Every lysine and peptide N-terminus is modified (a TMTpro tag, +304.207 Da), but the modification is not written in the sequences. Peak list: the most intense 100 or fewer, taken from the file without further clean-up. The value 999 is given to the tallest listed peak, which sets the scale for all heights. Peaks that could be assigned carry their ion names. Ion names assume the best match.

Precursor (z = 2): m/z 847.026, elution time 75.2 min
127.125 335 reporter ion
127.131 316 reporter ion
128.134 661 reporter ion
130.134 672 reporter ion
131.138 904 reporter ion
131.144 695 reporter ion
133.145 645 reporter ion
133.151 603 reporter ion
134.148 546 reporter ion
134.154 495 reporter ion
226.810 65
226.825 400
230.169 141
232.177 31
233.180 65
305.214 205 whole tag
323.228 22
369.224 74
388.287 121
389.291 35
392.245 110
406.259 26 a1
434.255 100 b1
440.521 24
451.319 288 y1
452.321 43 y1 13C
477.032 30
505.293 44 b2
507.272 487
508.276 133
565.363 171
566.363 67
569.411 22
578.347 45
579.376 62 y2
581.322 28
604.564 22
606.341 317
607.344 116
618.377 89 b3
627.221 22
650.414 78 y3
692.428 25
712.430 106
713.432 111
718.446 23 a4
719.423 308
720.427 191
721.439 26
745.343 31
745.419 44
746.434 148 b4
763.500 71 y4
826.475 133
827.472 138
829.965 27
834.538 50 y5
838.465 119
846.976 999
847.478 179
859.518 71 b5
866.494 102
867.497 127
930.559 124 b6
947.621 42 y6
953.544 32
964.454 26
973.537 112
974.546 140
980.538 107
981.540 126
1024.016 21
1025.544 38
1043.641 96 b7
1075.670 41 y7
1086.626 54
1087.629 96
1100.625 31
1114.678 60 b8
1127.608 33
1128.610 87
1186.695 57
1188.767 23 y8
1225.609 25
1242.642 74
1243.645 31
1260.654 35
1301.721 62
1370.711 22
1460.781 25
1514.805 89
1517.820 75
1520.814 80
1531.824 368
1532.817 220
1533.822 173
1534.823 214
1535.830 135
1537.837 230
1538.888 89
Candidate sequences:
- EALQLALAQK (near certain)
Elemental formula: C64[13C]14H135N15[15N]4O21; Monoisotopic mass: 1692.0431 Da; Share of listed intensity explained: 48%; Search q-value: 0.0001; From protein: Haem-binding uptake Tiki superfamily ChaN domain-containing protein (Bd2106, Q6MLA7); Location: 471-480; Species: Bdellovibrio bacteriovorus; Precursor neutral mass: 1692.037 Da; Order not fixed by the main ion series: none
Likely also present: SDVLFNFNK/2 at m/z 846.48, with 507.272 is b2; 565.363 is y2; 606.341 is b3; 712.430 is y3; 719.423 is b4; 826.475 is y4; 866.494 is b5; 973.537 is y5; 980.538 is b6; 1086.626 is y6; 1127.608 is b7

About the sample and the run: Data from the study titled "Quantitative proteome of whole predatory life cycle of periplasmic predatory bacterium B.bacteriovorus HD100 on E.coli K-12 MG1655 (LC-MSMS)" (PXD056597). Biological source: Bdellovibrio bacteriovorus HD100. Sample conditions: strain: HD100 and K-12 MG1655; material: cell pellet; genotype: wild type; medium: Ca/HEPES buffer. Proteins were cut into peptides with trypsin. Which instrument? Orbitrap Fusion Lumos.